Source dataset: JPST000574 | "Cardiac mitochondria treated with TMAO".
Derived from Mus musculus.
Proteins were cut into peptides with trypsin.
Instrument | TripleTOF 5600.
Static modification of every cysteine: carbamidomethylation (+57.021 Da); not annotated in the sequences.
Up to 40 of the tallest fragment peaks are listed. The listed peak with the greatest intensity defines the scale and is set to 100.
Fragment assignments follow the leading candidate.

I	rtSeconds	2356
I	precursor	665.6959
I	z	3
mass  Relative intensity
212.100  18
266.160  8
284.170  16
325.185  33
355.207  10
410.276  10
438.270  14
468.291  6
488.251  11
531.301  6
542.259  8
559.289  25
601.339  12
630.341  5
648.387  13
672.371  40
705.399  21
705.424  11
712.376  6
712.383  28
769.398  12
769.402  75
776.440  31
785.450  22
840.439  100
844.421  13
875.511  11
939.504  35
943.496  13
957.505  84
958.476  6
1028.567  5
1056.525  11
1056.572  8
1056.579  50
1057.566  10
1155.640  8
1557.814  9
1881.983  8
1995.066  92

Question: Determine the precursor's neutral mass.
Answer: 1994.066 Da [(m/z − 1.00728) × 3].

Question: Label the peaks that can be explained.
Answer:
m/z 284.170: y2 +HK
m/z 355.207: y3 +A
m/z 468.291: y4 +L
m/z 712.383: y6 +PM[+15.9949]
m/z 769.402: y7 +G
m/z 840.439: y8 +A
m/z 939.504: y9 +V
m/z 1557.814: y15
m/z 1881.983: y18 +PNI
m/z 325.185: b3 +IPN
m/z 438.270: b4 +I
m/z 601.339: b5 +Y
m/z 672.371: b6 +A
m/z 785.450: b7 +I
m/z 957.505: b9 +GD
m/z 1056.572: b10 +V
m/z 1155.640: b11 +V
m/z 266.160: y2-H2O
m/z 705.399: y7-CH4SO
m/z 776.440: y8-CH4SO
m/z 875.511: y9-CH4SO
m/z 410.276: a4
m/z 1995.066: parent
m/z 488.251: PNIY internal
m/z 559.289: PNIYA internal
m/z 1057.566: b10 isotope

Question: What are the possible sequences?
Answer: IPNIYAIGDVVAGPM[+15.9949]LAHK
Confidence in the match: near certain, 99%

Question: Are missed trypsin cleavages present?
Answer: No missed sites.

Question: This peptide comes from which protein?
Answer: Dihydrolipoyl dehydrogenase, mitochondrial (Dld, O08749), residues 347 to 365.

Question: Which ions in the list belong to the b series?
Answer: b3, b4, b5, b6, b7, b9, b10 and b11.

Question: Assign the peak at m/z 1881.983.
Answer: The annotation at m/z 1881.983 is y18, which stands for the last 18 residues (PNIYAIGDVVAGPMLAHK), charge 1+.